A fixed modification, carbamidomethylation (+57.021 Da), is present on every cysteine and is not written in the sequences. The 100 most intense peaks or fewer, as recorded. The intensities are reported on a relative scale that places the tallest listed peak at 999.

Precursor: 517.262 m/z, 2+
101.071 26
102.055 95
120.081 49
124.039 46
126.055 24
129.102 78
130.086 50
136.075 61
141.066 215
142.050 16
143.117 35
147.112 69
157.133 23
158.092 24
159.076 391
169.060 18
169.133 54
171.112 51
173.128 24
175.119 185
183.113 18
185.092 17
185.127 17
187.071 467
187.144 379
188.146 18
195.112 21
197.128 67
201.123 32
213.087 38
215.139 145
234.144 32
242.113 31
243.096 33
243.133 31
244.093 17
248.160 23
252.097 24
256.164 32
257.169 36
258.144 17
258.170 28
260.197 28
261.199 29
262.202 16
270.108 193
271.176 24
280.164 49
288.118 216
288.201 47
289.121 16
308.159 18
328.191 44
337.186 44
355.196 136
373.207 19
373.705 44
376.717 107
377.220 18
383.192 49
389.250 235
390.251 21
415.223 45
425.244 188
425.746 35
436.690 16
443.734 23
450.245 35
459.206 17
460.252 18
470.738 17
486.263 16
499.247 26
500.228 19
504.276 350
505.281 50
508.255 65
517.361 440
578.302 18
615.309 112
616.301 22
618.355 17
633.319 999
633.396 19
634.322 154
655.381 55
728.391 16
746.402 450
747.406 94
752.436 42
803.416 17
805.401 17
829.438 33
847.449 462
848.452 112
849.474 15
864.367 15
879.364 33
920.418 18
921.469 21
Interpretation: GETLEDTIR
Confidence: 99%
Chemical formula: C42H72N12O18
Calculated mass: 1032.5088 Da
Share of listed intensity explained: 66%
Bond coverage: 7 of 8
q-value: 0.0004
Protein: aspartate carbamoyltransferase (AXG93_1275s1060, A0A176VPE6)
Position in protein: 170-178
Precursor neutral mass: 1032.509 Da
Stretches of unproven order: G1-E2
Labelled peaks: 175.119: y1 | 288.201: y2 | 389.250: y3 | 504.276: y4 | 633.319: y5 | 746.402: y6 | 373.705: y6(2+) | 847.449: y7 | 187.071: b2 | 288.118: b3 | 158.092: y1-NH3 | 271.176: y2-NH3 | 486.263: y4-H2O | 615.309: y5-H2O | 308.159: y5-H2O(2+) | 728.391: y6-H2O | 829.438: y7-H2O | 415.223: y7-H2O(2+) | 169.060: b2-H2O | 270.108: b3-H2O | 383.192: b4-H2O | 159.076: a2 | 508.255: precursor-H2O(2+) | 187.144: int TL-CO | 197.128: int TL-H2O | 215.139: int TL | 243.133: int LE | 459.206: int TLED | 102.055: E immonium | 188.146: int TL-CO M+1 | 289.121: b3 M+1 | 390.251: y3 M+1 | 505.281: y4 M+1 | 634.322: y5 M+1 | 747.406: y6 M+1 | 848.452: y7 M+1

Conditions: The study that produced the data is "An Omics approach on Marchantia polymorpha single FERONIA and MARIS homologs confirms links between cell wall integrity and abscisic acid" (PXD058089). Species sampled: Marchantia polymorpha. The study compares Marchantia polymorpha knock-down mutants of the FERONIA homolog (Mpfer-1) and the MARIS homolog (Mpmri-1) with wild-type Tak-1 and Tak-2 by transcriptomics and proteomics. It asks how these cell wall integrity components regulate defense and abscisic acid responses. Sample details: run type: fraction series; material: thallus with rhizoids; pooled conditions: Tak-1, Tak-2, Mpfer-1, Mpmri-1; extract: strong cation exchange fractionation; fraction: SCX fraction 5. Enzyme used for proteolysis: trypsin. Acquisition: HCD on Q Exactive Plus.